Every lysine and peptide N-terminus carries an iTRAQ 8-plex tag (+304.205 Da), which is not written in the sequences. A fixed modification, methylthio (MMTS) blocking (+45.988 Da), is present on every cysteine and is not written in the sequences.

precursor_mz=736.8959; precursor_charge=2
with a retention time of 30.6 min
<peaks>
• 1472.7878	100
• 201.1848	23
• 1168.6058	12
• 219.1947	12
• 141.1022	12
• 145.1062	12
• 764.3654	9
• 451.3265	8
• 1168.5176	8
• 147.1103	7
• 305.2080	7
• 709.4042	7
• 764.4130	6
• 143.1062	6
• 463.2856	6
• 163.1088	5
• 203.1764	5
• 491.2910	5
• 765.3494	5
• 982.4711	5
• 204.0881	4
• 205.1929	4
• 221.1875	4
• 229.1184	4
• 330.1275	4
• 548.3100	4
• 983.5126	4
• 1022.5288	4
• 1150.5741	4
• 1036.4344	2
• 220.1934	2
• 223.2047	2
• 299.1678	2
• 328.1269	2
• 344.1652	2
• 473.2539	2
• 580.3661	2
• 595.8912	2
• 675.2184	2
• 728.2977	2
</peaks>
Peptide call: WGTDEEK
Chance of being right: 90%
Formula: C51[13C]14H101N15[15N]2O21
Theoretical neutral mass: 1471.7768 Da
Share of listed intensity explained: 40%
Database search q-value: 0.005
Source protein: Annexin A5 (ANXA5, P08758)
Residues: 187-193
Labelled peaks: 451.3265 is y1, 580.3661 is y2, 709.4042 is y3, 491.2910 is b1, 548.3100 is b2, 1472.7878 is p

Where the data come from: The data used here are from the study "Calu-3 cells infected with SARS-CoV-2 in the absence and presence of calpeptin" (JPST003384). The origin of the sample is Homo sapiens. Experimental condition: strain: Calu-3; material: cells. The sample was digested using trypsin. Acquisition was done on TripleTOF 5600.